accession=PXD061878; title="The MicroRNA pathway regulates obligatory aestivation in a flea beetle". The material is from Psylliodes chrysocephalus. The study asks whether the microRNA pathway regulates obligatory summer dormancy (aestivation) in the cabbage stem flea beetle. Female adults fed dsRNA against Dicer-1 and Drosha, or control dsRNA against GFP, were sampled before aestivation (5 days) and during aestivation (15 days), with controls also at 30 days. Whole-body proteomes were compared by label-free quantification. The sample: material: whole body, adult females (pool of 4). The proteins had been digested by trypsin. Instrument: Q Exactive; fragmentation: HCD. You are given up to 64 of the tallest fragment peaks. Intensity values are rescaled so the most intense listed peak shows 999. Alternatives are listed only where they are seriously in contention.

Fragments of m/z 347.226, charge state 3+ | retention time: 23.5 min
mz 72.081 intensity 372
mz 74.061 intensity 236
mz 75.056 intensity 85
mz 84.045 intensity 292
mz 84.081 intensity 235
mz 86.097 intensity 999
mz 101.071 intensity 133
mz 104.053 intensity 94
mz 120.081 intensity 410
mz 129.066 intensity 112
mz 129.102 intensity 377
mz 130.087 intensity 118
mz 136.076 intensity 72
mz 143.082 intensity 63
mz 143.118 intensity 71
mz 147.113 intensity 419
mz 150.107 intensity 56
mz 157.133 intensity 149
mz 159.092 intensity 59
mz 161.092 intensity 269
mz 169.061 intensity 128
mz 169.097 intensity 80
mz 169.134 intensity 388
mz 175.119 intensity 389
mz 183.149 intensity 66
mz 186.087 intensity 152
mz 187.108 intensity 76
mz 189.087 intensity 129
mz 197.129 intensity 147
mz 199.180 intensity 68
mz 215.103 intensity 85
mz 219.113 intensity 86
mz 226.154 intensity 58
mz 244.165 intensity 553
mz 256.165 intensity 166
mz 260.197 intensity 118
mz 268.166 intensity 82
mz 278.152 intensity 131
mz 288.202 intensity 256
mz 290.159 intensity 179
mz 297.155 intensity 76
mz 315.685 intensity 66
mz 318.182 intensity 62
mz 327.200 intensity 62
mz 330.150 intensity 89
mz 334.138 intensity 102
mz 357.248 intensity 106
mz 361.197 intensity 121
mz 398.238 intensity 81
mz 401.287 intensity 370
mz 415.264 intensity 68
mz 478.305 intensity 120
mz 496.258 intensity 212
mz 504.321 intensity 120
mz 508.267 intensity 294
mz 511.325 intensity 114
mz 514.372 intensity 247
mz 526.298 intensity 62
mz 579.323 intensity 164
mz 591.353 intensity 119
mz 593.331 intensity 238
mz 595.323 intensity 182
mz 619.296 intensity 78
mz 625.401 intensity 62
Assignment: KTPAQIILR (0.50); KTPAQILLR (0.50)
Fragment matches (top candidate): 74.061 (imm T), 84.045 (imm Q-NH3), 84.081 (imm K-NH3), 86.097 (imm L/I), 101.071 (imm Q), 175.119 (y1), 288.202 (y2), 297.155 (internal PAQ), 327.200 (b3), 398.238 (b4), 401.287 (y3), 514.372 (y4), 526.298 (b5), 625.401 (y5-NH3)